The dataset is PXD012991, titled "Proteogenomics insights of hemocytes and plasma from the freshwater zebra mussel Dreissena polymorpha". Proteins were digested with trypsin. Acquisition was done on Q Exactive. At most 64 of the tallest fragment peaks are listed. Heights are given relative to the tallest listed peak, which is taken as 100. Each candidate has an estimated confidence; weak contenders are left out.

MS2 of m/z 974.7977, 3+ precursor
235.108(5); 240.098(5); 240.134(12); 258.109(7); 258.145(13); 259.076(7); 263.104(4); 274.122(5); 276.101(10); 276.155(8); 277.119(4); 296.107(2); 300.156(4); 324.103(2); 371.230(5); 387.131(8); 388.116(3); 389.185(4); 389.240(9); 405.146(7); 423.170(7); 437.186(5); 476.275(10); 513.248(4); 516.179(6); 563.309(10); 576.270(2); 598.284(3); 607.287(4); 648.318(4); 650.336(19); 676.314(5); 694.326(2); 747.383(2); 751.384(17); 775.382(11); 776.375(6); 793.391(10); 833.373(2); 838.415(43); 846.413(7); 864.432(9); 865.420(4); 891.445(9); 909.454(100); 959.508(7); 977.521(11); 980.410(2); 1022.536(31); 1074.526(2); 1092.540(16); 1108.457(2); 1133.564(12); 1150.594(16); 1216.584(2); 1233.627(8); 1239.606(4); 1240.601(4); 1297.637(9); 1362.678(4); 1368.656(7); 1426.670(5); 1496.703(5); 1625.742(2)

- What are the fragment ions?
  y2 +EK = 276.155 | y3 +L = 389.240 | y4 +S = 476.275 | y5 +S = 563.309 | y6 +S = 650.336 | y7 +T = 751.384 | y8 +S = 838.415 | y9 +A = 909.454 | y10 +I = 1022.536 | y11 +Q = 1150.594 | y12 +M[Oxidation] = 1297.637 | y13 +E = 1426.670 | b2 +EK = 258.145 | b3 +L = 371.230 | b5 +C[Carbamidomethyl]Y = 694.326 | b6 +V = 793.391 | b7 +A = 864.432 | b8 +L = 977.521 | b9 +D = 1092.540 | b10 +F = 1239.606 | b11 +E = 1368.656 | b12 +Q = 1496.703 | b13 +E = 1625.742 | y9-H2O = 891.445 | y11-NH3 = 1133.564 | y12-CH4SO = 1233.627 | y13-CH4SO = 1362.678 | b2-H2O = 240.134 | b4-H2O = 513.248 | b5-H2O = 676.314 | b6-H2O = 775.382 | b6-NH3 = 776.375 | b7-H2O = 846.413 | b8-H2O = 959.508 | b9-H2O = 1074.526 | int(DF-CO) = 235.108 | int(EQ-H2O) = 240.098 | int(EQ) = 258.109 | int(DF) = 263.104 | int(LC[Carbamidomethyl]) = 274.122 | int(M[Oxidation]Q) = 276.101 | int(FE) = 277.119 | int(C[Carbamidomethyl]Y-CO) = 296.107 | int(ALD) = 300.156 | int(C[Carbamidomethyl]Y) = 324.103 | int(QEM[Oxidation]-H2O) = 387.131 | int(M[Oxidation]QI) = 389.185 | int(QEM[Oxidation]) = 405.146 | int(C[Carbamidomethyl]YV) = 423.170 | int(LC[Carbamidomethyl]Y) = 437.186 | b10 isotope = 1240.601

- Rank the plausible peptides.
  EKLC[Carbamidomethyl]YVALDFEQEM[Oxidation]QIASTSSSLEK
Est. probability: 0.99

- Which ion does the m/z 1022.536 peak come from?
  The peak at m/z 1022.536 belongs to y10, i.e. the last 10 residues (IASTSSSLEK), charge 1+.

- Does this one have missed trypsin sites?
  No cut occurred after K2, so the count is 1.

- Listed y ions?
  y2, y3, y4, y5, y6, y7, y8, y9, y10, y11, y12 and y13.

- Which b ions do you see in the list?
  b2, b3, b5, b6, b7, b8, b9, b10, b11, b12 and b13.